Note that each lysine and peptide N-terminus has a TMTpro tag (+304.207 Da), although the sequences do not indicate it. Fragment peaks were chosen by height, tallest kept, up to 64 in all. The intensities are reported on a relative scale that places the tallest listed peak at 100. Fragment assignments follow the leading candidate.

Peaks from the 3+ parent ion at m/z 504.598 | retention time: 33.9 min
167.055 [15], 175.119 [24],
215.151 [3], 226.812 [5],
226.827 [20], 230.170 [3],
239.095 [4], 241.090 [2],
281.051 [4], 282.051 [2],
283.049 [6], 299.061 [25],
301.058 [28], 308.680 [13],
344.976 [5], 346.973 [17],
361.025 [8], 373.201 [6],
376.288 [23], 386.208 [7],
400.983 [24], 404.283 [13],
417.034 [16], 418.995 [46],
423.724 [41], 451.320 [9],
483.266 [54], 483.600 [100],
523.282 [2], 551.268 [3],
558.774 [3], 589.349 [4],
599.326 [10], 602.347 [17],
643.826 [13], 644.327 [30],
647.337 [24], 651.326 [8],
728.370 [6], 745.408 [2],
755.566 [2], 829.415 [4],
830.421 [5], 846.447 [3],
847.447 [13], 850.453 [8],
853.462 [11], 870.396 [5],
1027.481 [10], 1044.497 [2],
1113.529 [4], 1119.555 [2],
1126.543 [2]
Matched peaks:
  175.119 y1 +R
  308.680 y5^2
  373.201 y6^2 +E
  846.447 y7 +T
  423.724 y7^2
  404.283 b1 +V
  599.326 y5-NH3
  728.370 y6-NH3
  829.415 y7-NH3
  602.347 b3-CH4SO
  376.288 a1
  483.266 precursor-CH4SO^3
Peptide matches:
- VM(ox)DTEGRIDR, probability 99%
Monoisotopic mass: 1510.7734 Da | Explained intensity: 30% | Backbone bonds with an ion: 5 of 9 | Protein match: Large ribosomal subunit protein bL31B (rpmE2, Q6MRL0) | Protein positions: 64-73 | Precursor neutral mass: 1510.772 Da | Stretches of unproven order: M2-D3, G6-D9

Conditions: The sample comes from Bdellovibrio bacteriovorus HD100. Recorded for this sample: strain: HD100 and K-12 MG1655; material: cell pellet; genotype: wild type; medium: Ca/HEPES buffer. Enzymatic digestion was performed using trypsin. The spectra were recorded on Orbitrap Fusion Lumos.